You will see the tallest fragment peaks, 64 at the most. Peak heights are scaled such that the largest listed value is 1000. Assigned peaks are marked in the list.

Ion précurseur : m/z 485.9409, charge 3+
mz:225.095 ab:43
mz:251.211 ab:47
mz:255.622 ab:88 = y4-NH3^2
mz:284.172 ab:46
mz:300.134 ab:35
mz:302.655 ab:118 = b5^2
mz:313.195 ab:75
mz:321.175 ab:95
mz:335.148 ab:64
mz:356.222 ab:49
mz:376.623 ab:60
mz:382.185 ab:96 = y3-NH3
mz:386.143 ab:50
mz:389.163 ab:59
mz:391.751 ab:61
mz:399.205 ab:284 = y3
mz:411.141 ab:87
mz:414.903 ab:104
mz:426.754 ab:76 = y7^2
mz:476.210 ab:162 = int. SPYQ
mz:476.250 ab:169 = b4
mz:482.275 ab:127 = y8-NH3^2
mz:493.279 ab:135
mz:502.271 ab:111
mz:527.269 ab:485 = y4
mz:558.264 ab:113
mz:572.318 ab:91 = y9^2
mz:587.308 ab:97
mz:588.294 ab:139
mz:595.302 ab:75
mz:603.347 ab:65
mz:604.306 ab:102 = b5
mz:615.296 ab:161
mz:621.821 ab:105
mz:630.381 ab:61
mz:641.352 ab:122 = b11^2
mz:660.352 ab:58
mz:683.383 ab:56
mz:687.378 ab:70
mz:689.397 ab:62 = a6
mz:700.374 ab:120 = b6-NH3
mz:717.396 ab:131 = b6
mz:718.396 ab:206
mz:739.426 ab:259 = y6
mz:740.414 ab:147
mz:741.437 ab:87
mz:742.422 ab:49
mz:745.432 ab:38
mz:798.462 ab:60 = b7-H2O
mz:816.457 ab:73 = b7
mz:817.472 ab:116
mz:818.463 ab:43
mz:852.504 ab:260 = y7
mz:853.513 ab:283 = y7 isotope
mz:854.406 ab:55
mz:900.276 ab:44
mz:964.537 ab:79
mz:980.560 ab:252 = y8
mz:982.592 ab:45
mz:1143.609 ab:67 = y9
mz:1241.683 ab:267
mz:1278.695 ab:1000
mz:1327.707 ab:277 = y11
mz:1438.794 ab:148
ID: KSPYQLVLQHSR - high, 99%
Molecular formula: C65H106N20O18
Theoretical neutral mass: 1454.7994 Da
Intensity explained: 46%
Bonds covered: 9 of 11
Protein match: Transforming growth factor-beta-induced protein ig-h3 (TGFBI, Q15582)
Protein's organism: Homo sapiens
Precursor neutral mass: 1454.801 Da
Order not shown by the fragments: S2-P3, H10-S11

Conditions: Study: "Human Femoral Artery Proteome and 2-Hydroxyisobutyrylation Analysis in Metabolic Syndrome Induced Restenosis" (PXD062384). Material from Homo sapiens was analysed. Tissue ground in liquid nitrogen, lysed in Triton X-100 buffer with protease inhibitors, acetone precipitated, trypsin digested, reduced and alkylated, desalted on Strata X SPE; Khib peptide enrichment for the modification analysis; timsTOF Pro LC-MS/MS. Protease for the digest: trypsin. The mass spectrometer used for acquisition was timsTOF Pro. Fragments with a clear isotope pattern were recalculated as singly charged ions.